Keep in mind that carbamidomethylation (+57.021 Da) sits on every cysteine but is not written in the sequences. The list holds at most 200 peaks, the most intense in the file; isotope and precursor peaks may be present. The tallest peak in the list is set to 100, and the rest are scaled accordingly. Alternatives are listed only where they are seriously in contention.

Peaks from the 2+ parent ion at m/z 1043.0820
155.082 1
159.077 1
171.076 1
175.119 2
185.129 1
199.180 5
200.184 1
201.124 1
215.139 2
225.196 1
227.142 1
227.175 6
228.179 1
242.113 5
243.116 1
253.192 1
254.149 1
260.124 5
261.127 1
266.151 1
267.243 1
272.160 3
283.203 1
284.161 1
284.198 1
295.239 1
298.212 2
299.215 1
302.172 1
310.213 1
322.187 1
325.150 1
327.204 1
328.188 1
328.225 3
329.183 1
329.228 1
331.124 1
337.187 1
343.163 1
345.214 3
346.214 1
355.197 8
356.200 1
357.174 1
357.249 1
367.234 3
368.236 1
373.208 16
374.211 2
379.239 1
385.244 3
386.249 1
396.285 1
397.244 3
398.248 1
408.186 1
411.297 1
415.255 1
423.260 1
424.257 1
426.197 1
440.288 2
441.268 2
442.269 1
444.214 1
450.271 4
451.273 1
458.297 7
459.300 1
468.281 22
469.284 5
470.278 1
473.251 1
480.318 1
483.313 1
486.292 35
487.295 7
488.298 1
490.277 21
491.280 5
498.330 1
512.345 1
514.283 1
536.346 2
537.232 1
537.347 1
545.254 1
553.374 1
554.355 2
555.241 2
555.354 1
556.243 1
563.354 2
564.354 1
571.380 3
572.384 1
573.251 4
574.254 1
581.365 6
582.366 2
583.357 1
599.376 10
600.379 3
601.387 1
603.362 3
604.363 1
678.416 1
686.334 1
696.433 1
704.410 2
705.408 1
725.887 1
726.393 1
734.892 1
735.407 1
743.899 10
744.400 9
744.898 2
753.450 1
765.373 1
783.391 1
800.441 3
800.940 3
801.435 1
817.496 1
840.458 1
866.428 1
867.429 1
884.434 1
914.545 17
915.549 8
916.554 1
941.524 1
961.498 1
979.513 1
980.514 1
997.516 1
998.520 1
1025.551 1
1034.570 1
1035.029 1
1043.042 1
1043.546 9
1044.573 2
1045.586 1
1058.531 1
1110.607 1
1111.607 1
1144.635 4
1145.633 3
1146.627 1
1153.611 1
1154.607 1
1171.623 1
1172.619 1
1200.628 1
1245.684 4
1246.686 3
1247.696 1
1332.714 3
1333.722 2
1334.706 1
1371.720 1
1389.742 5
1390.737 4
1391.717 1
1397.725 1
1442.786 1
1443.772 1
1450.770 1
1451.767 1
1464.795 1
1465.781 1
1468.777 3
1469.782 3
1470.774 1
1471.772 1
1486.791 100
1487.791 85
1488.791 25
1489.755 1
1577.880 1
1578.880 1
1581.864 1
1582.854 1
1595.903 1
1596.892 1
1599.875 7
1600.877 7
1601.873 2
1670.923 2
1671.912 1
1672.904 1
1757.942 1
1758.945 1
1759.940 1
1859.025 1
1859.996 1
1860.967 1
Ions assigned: 175.119 (y1), 322.187 (y2), 490.277 (y4), 603.362 (y5), 704.410 (y6), 817.496 (y7), 914.545 (y8), 1144.635 (y10), 1245.684 (y11), 1332.714 (y12), 1389.742 (y13), 1486.791 (y14), 743.899 (y14(2+)), 1599.875 (y15), 800.441 (y15(2+)), 1670.923 (y16), 1757.942 (y17), 227.175 (b2), 328.225 (b3), 415.255 (b4), 486.292 (b5), 599.376 (b6), 696.433 (b7), 753.450 (b8), 941.524 (b10), 1171.623 (b12), 473.251 (y4-17), 1371.720 (y13-18), 1468.777 (y14-18), 734.892 (y14-18(2+)), 1581.864 (y15-18), 310.213 (b3-18), 397.244 (b4-18), 468.281 (b5-18), 581.365 (b6-18), 678.416 (b7-18), 1153.611 (b12-18), 1464.795 (b15-18), 1577.880 (b16-18), 199.180 (a2), 458.297 (a5), 571.380 (a6), 1034.570 (parent-17(2+)), 155.082 (internal-PG), 159.077 (internal-SA), 185.129 (internal-AL), 215.139 (internal-IT), 242.113 (internal-PGS), 254.149 (internal-SAL-18), 260.124 (internal-TSA), 272.160 (internal-SAL), 284.161 (internal-ITS-18), 302.172 (internal-ITS), 343.163 (internal-PGST), 355.197 (internal-LPGS), 373.208 (internal-ITSA), 573.251 (internal-PGSTTE), 200.184 (a2 isotope), 228.179 (b2 isotope), 243.116 (internal-PGS isotope), 261.127 (internal-TSA isotope), 329.228 (b3 isotope), 356.200 (internal-LPGS isotope), 374.211 (internal-ITSA isotope), 398.248 (b4-18 isotope), 459.300 (a5 isotope), 469.284 (b5-18 isotope), 487.295 (b5 isotope), 488.298 (b5 2nd isotope), 491.280 (y4 isotope), 572.384 (a6 isotope), 574.254 (internal-PGSTTE isotope), 582.366 (b6-18 isotope), 600.379 (b6 isotope), 601.387 (b6 2nd isotope), 604.363 (y5 isotope), 705.408 (y6 isotope), 744.400 (y14(2+) isotope), 744.898 (y14(2+) 2nd isotope), 800.940 (y15(2+) isotope), 801.435 (y15(2+) 2nd isotope), 915.549 (y8 isotope), 916.554 (y8 2nd isotope), 1145.633 (y10 isotope), 1146.627 (y10 2nd isotope), 1154.607 (b12-18 isotope), 1172.619 (b12 isotope), 1246.686 (y11 isotope), 1247.696 (y11 2nd isotope), 1333.722 (y12 isotope), 1390.737 (y13 isotope), 1469.782 (y14-18 isotope), 1470.774 (y14-18 2nd isotope), 1471.772 (y14-18 3rd isotope), 1487.791 (y14 isotope), 1488.791 (y14 2nd isotope), 1578.880 (b16-18 isotope), 1582.854 (y15-18 isotope), 1600.877 (y15 isotope), 1601.873 (y15 2nd isotope), 1671.912 (y16 isotope), 1672.904 (y16 2nd isotope), 1758.945 (y17 isotope), 1759.940 (y17 2nd isotope)
Likeliest peptide: IITSALPGSTTEPLTIPAFR - 0.99
Modified residues: none; Calculated monoisotopic mass: 2084.1518 Da; Mass error: -1.1 ppm; Explained intensity: 87%; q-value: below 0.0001; Observed mass: 2084.149 Da; Residues the ladder does not order: T11-E12, P17-A18

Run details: FASP (pure cultures, matrix 1) or S-Trap (matrices 2, 3) lysis and tryptic digestion, C18 desalting; peptides mixed at defined ratios; 1 µg on 75 cm C18 nanoLC, 140 min gradient, Orbitrap Exploris 480 DDA top15. Digest: trypsin. The peptide ions were fragmented by HCD; the mass spectrometer was Orbitrap Exploris 480.